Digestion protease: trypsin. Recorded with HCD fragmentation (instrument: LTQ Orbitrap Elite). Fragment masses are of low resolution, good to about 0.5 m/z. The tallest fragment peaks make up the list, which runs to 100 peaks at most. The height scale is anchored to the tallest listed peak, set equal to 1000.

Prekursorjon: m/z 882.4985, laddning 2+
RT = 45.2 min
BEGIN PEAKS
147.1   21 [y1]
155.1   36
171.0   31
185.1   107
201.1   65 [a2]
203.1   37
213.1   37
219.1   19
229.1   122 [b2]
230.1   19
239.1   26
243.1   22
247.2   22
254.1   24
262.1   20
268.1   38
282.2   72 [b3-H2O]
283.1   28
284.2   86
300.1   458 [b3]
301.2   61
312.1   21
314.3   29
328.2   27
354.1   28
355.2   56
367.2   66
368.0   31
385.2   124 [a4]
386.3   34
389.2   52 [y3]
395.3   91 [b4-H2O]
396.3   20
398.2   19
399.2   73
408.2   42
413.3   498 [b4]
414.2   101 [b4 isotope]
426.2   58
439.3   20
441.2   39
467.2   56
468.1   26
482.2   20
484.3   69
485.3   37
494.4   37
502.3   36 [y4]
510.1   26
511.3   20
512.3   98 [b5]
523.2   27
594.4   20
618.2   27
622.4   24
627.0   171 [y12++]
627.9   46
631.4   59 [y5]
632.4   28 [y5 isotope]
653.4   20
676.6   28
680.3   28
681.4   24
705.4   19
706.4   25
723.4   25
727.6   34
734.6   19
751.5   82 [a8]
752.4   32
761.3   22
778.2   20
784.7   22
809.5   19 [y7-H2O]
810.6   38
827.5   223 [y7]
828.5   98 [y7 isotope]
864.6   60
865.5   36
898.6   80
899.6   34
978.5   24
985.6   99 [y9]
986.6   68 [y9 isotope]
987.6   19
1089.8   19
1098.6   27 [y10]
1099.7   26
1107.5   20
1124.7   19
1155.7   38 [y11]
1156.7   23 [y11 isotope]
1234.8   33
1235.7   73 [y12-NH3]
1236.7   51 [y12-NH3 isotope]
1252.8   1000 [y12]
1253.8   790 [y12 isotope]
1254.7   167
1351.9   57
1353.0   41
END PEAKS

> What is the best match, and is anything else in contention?
EVALVPGLSAPVEINQK (confident, 99%)

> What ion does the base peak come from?
At m/z 1252.8 the ion is y12, which denotes the last 12 residues (PGLSAPVEINQK), charge 1+.

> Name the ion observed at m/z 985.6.
The peak at m/z 985.6 comes from y9, that is, the last 9 residues (SAPVEINQK), charge 1+.

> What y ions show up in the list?
y1, y3, y4, y5, y7, y9, y10, y11 and y12.